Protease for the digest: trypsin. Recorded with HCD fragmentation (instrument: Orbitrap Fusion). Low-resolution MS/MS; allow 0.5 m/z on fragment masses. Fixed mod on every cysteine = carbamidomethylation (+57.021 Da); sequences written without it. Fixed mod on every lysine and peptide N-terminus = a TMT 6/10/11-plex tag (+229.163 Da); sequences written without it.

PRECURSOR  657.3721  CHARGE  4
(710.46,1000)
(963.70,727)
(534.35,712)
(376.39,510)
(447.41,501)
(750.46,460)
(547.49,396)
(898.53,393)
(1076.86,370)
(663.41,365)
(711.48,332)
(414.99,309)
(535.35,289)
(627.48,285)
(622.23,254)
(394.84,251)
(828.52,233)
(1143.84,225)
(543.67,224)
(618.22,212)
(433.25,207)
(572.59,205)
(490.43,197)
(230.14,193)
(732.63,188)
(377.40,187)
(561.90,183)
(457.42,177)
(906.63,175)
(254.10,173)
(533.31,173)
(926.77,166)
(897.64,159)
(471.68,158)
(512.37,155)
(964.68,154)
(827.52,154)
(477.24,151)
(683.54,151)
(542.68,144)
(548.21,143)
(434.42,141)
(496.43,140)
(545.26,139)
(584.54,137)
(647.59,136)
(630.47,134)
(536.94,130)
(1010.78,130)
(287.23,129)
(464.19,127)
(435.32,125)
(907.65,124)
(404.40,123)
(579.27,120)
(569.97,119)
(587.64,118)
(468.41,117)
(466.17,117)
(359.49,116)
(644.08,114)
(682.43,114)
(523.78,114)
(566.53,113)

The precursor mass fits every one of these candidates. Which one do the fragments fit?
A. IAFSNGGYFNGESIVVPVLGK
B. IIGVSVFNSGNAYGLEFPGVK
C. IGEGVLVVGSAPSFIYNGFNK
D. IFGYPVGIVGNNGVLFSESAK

Best fit: D
b and y ions matched to peaks: 2 for A, 2 for B, 5 for C and 13 for D.

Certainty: 99%
Assignments: y1 at 376.39, y2 at 447.41, y3 at 534.35, y4 at 663.41, y5 at 750.46, y6 at 897.64, y7 at 1010.78, b2 at 490.43, b3 at 547.49, b4 at 710.46, b6 at 906.63, b7 at 963.70, b8 at 1076.86, y1 M+1 at 377.40, y3 M+1 at 535.35, b4 M+1 at 711.48, b6 M+1 at 907.65, b7 M+1 at 964.68